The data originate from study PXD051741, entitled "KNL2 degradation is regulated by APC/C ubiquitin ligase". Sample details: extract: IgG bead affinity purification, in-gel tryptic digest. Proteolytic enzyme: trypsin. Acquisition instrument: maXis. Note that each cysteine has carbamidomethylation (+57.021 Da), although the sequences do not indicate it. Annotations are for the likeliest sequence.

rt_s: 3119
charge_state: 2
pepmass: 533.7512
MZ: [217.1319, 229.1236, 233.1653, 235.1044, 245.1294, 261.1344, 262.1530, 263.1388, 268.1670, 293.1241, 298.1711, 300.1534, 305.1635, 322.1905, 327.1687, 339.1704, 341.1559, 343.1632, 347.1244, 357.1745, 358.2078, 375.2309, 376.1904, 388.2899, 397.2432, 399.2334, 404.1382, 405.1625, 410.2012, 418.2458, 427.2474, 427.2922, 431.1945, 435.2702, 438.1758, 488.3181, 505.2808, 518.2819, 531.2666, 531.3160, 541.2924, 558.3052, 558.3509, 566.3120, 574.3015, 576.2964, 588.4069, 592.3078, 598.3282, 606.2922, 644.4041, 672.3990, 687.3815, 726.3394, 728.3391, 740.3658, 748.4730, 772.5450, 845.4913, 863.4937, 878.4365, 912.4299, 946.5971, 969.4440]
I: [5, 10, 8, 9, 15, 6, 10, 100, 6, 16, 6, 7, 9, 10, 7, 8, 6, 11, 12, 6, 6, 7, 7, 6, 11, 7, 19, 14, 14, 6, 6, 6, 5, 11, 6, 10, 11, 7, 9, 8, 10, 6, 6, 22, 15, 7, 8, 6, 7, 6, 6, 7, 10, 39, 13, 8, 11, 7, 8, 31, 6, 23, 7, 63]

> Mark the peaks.
322.19 y2, 435.27 y3, 566.31 y4, 726.34 y5, 912.43 y6, 969.44 y7, 341.16 b3, 305.16 y2-NH3, 418.25 y3-NH3, 404.14 int(GWC), 405.16 int(CML)

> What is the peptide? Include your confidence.
PGWCMLFR (99%)

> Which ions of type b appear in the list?
b3.

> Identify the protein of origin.
Cleavage and polyadenylation specificity factor subunit 1 (CPSF160, Q9FGR0), residues 953 to 960 (shared; other genes: 3).

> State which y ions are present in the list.
y2, y3, y4, y5, y6 and y7.

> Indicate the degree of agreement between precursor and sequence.
Calculated m/z: 533.7517; error: -0.9 ppm.